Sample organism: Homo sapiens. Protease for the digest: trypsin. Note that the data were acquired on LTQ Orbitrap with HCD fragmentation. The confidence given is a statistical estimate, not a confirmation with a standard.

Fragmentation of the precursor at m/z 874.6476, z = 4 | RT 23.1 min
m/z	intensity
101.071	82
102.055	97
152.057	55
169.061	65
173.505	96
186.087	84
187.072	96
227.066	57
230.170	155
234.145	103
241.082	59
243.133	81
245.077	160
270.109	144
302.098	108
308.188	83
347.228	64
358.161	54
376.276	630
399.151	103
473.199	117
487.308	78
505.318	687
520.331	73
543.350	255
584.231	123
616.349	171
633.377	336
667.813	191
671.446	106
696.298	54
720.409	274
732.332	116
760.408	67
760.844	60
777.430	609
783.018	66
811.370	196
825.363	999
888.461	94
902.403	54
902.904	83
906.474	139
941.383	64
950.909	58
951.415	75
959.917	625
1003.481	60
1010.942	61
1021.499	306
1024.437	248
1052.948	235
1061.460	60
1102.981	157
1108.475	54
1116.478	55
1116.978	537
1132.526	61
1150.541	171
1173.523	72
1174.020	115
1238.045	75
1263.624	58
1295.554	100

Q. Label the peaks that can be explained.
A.
825.36 → b12^2
505.32 → y2
376.28 → y1
959.92 → b15^2
777.43 → y5
1116.98 → b18^2
633.38 → y3
1021.50 → y7
720.41 → y4
1024.44 → b16^2
1052.95 → b17^2
667.81 → b9^2
616.35 → y3-17
1150.54 → y8
245.08 → internal ED
230.17 → intact tag
270.11 → internal PGD
906.47 → y6
584.23 → internal PGDEGQ
732.33 → b10^2
1174.02 → b19^2 13C
302.10 → internal DEG
399.15 → internal EPGD
1295.55 → b21^2
102.06 → immonium E
187.07 → internal EG
888.46 → y6-18
186.09 → internal GQ
308.19 → y3-18^2
902.90 → b14^2 13C
101.07 → immonium Q
243.13 → internal LE
487.31 → y2-18
951.42 → b15-18^2 13C
1238.05 → b20^2
1173.52 → b19^2
760.41 → y5-17
169.06 → internal EG-18
1132.53 → y8-18
760.84 → b11^2
1003.48 → y7-18
1263.62 → y9
950.91 → b15-18^2
227.07 → internal ED-18
1108.48 → b18-17^2
358.16 → internal LED
902.40 → b14^2

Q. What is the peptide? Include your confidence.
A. TEC[Carbamidomethyl]EGK[TMT6plex]REDEGEPGDEGQLEDEGSQEK[TMT6plex]
Confidence: near certain, 99%
Also possible: none

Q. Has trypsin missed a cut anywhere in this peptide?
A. The enzyme failed to cut after K6 and R7, giving a count of 2.

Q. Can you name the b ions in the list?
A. b9, b10, b11, b12, b14, b15, b16, b17, b18, b19, b20 and b21.

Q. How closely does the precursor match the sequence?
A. The theoretical value, m/z 874.6481, yields a relative error of -0.6 ppm.